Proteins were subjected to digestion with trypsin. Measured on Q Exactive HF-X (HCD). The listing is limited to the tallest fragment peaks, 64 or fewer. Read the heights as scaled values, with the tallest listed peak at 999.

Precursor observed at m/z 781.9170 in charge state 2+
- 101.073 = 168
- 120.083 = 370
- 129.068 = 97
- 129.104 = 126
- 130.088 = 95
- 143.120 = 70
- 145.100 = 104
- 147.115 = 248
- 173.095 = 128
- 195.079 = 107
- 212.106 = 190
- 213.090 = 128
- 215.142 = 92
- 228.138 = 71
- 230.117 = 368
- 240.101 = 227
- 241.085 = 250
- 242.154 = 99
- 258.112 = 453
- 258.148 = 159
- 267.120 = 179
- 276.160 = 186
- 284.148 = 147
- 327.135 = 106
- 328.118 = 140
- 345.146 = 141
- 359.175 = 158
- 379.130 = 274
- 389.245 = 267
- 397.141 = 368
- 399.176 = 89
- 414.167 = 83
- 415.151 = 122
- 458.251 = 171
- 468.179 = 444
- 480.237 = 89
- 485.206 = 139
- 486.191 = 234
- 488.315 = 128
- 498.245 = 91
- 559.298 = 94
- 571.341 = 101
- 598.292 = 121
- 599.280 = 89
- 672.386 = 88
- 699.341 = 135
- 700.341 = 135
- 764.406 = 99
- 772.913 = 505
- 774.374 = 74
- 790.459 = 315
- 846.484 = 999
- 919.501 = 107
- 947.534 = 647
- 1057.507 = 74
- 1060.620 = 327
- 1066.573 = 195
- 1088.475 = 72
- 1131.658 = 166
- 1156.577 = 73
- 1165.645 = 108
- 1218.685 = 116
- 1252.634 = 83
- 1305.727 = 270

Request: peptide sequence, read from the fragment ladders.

Charge 2+ and m/z 781.9170 put the neutral mass of the precursor at 1561.819 Da.

y series | from C-terminus | start H2O + H+ (19.018):
y1 147.115: +128.097 = K
y2 276.160: +129.045 = E
y3 389.245: +113.085 = L/I
y4 488.315: +99.070 = V
y? 846.484: +358.169 = an unread stretch
y? 947.534: +101.050 = T
y? 1060.620: +113.086 = L/I
y? 1131.658: +71.038 = A
y? 1218.685: +87.027 = S
y? 1305.727: +87.042 = S
Gap from the last y ion to MH+: 257.10 = a gap, perhaps A + W, or C(+57.02) + P, or E + Q

b ladder as read from the N-terminus, with a proton (1.007) as the base:
b2 258.112: +257.105 = a gap, perhaps A + W, or E + Q
b3 345.146: +87.034 = S

Result: <257.105>SSALT<358.169>VLEK, incomplete where a mass is shown. L is written for L/I.

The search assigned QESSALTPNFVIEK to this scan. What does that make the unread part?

257.105 = QE (calculated 257.101)
358.169 = PNF (calculated 358.164)
The peptide's calculated mass is 1561.799 Da.

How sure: 0.99
Peak annotations:
101.073 a1
120.083 imm. F
129.104 y1-H2O
130.088 y1-NH3
147.115 y1
212.106 int PN
215.142 int LT
230.117 a2
240.101 b2-H2O
241.085 b2-NH3
258.112 b2
258.148 y2-H2O
276.160 y2
327.135 b3-H2O
328.118 b3-NH3
345.146 b3
359.175 int PNF
389.245 y3
414.167 b4-H2O
415.151 b4-NH3
485.206 b5-H2O
486.191 b5-NH3
488.315 y4
598.292 b6-H2O
599.280 b6-NH3
699.341 b7-H2O
772.913 p-H2O++
846.484 y7
947.534 y8
1057.507 b10-H2O
1060.620 y9
1131.658 y10
1156.577 b11-H2O
1218.685 y11
1305.727 y12